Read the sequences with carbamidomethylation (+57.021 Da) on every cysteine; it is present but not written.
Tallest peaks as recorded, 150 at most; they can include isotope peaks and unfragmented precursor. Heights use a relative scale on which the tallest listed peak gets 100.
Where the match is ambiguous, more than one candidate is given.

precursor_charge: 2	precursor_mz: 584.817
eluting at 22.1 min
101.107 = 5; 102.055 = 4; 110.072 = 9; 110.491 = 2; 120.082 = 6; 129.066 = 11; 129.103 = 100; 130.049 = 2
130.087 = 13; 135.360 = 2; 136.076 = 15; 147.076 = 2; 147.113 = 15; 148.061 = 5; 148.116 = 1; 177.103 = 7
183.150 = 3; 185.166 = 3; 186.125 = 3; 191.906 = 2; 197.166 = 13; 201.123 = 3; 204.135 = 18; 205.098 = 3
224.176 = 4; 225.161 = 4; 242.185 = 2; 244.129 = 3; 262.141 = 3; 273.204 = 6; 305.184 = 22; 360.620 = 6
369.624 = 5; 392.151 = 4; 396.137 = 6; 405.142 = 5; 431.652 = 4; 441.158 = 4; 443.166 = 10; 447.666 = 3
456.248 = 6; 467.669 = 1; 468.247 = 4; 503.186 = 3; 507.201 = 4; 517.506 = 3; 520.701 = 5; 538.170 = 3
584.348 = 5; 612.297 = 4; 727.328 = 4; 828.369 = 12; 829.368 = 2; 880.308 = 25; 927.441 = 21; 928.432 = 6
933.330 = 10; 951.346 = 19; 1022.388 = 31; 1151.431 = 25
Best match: KLVTDSGYTGK - 0.99
Modifications: none
Monoisotopic mass: 1167.6136 Da
Backbone bonds with an ion: 8 of 10
Neutral mass: 1167.619 Da
Marked peaks: 101.107 (a1), 129.103 (y1-H2O), 130.087 (y1-NH3), 136.076 (Imm-Y), 147.113 (y1), 148.116 (y1 13C), 186.125 (y2-H2O), 204.135 (y2), 224.176 (b2-H2O), 225.161 (b2-NH3), 242.185 (b2), 305.184 (y3), 468.247 (y4), 612.297 (y6), 727.328 (y7), 828.369 (y8), 829.368 (y8 13C), 927.441 (y9)

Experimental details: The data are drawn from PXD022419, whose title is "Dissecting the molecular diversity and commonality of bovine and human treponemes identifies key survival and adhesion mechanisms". The sample: material: cell pellet. Protein cleavage by trypsin. MS used: Q Exactive.